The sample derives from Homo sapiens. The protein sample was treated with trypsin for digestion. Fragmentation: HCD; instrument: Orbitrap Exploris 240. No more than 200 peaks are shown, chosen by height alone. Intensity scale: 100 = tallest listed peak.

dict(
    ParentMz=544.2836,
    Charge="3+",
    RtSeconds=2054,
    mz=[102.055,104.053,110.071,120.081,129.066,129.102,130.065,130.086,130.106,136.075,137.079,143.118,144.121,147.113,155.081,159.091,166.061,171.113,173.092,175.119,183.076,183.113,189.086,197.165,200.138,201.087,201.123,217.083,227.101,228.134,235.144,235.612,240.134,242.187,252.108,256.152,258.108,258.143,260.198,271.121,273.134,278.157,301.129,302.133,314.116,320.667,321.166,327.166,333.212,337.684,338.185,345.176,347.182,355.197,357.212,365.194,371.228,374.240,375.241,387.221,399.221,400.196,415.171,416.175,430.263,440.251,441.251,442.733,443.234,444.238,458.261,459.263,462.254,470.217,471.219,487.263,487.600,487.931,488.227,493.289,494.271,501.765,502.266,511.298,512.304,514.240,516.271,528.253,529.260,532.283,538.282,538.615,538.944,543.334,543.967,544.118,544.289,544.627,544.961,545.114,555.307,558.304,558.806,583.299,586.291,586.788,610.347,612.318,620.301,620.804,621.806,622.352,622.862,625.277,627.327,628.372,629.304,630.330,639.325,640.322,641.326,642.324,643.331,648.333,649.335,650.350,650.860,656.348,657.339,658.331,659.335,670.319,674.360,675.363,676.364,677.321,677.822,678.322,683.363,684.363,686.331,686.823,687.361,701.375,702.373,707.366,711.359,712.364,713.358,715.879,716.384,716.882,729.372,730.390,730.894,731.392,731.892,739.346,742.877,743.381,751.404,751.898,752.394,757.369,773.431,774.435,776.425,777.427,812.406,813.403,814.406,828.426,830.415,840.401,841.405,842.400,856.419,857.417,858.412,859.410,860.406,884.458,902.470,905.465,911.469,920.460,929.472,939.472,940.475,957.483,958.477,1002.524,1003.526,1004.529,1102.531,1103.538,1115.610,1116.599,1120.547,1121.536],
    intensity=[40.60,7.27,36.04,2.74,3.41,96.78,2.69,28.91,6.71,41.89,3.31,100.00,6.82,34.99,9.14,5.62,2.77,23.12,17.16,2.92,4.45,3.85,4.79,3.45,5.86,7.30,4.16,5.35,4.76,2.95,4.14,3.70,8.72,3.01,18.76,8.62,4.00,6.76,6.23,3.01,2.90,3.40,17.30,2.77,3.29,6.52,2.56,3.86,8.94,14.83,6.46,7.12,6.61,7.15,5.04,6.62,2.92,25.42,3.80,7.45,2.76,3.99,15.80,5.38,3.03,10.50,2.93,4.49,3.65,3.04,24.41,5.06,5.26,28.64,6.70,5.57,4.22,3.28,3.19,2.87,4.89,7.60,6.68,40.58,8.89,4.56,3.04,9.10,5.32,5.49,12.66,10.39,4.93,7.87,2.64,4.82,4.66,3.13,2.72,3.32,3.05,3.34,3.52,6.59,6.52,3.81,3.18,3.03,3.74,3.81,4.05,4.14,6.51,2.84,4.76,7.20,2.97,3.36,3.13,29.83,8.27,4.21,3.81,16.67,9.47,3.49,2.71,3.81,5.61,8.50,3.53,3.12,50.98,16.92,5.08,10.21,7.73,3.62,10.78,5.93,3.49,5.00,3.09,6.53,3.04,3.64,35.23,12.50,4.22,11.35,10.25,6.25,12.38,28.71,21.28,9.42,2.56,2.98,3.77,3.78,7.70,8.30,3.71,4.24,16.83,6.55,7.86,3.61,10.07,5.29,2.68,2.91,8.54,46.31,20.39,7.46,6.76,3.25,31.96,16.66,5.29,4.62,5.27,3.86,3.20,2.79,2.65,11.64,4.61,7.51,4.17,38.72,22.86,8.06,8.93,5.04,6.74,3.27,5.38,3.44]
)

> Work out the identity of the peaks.
147.11: y1 +K
260.20: y2 +L
374.24: y3 +N
511.30: y4 +H
256.15: y4^2
674.36: y5 +Y
337.68: y5^2
773.43: y6 +V
387.22: y6^2
902.47: y7 +E
487.26: y8^2 +A
715.88: y12^2
751.40: y13^2 +A
201.09: b2 +EA
488.23: b4 +MR
658.33: b6 +IG
729.37: b7 +A
365.19: b7^2
858.41: b8 +E
957.48: b9 +V
1120.55: b10 +Y
629.30: b11^2 +H
686.33: b12^2 +N
742.88: b13^2 +L
129.10: y1-H2O
130.09: y1-NH3
242.19: y2-H2O
357.21: y3-NH3
493.29: y4-H2O
494.27: y4-NH3
657.34: y5-NH3
884.46: y7-H2O
442.73: y7-H2O^2
707.37: y12-NH3^2
183.08: b2-H2O
314.12: b3-H2O
470.22: b4-H2O
235.61: b4-H2O^2
583.30: b5-H2O
640.32: b6-H2O
320.67: b6-H2O^2
711.36: b7-H2O
840.40: b8-H2O
939.47: b9-H2O
1102.53: b10-H2O
620.30: b11-H2O^2
677.32: b12-H2O^2
102.06: a1
173.09: a2
701.38: a7
830.42: a8
538.28: parent-H2O^3
129.07: int(GA)
143.12: int(IG-CO)
171.11: int(IG)
200.14: int(NL-CO)
228.13: int(NL)
252.11: int(HN)
258.11: int(GAE)
273.13: int(YH-CO)
301.13: int(YH)
400.20: int(VYH)
415.17: int(YHN)
514.24: int(VYHN)
528.25: int(YHNL)
104.05: imm(M)
110.07: imm(H)
136.08: imm(Y)
130.11: y1-H2O 13C
137.08: imm(Y) 13C
144.12: int(IG-CO) 13C
302.13: int(YH) 13C
321.17: b6-H2O^2 13C
338.19: y5^2 13C
375.24: y3 13C
416.18: int(YHN) 13C
443.23: y7-H2O^2 13C
471.22: b4-H2O 13C
512.30: y4 13C
529.26: int(YHNL) 13C
538.62: parent-H2O^3 13C
538.94: parent-H2O^3 13C2
620.80: b11-H2O^2 13C
641.33: b6-H2O 13C
642.32: b6-H2O 13C2
659.34: b6 13C
675.36: y5 13C
676.36: y5 13C2
677.82: b12-H2O^2 13C
678.32: b12-H2O^2 13C2
702.37: a7 13C
712.36: b7-H2O 13C
716.38: y12^2 13C
716.88: y12^2 13C2
743.38: b13^2 13C
774.44: y6 13C
841.41: b8-H2O 13C
859.41: b8 13C
940.48: b9-H2O 13C
1103.54: b10-H2O 13C

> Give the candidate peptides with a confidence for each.
EAMRIGAEVYHNLK, 99%

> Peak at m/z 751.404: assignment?
It is y13^2 at m/z 751.404: the last 13 residues (AMRIGAEVYHNLK), charge 2+.